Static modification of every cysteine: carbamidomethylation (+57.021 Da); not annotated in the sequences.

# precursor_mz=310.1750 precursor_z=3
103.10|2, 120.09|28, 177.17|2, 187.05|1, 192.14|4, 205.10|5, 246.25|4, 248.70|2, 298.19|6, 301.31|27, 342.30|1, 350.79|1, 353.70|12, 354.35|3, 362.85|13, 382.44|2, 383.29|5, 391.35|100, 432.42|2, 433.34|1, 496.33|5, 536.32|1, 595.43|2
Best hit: FGEVIHAR (prob. 99%)
Elemental formula: C42H65N13O11; Monoisotopic mass: 927.4926 Da; Intensity explained: 82%; Observed mass: 927.503 Da
Annotated peaks: y2 246.25, y3 383.29, y3++ 192.14, y4 496.33, y5 595.43, y5++ 298.19, y6++ 362.85, y7++ 391.35, b2 205.10, b2++ 103.10, y6-H2O++ 353.70, y7-H2O++ 382.44, immonium F 120.09

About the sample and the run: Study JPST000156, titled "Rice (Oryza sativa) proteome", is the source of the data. Organism(s): Oryza sativa. Sample details: material: undifferentiated cultured cells; extract: tryptic digest; fraction: IEF fraction 5. enzyme=trypsin. The mass spectrometer used for acquisition was LTQ Orbitrap. Fragment tolerance: 0.5 m/z.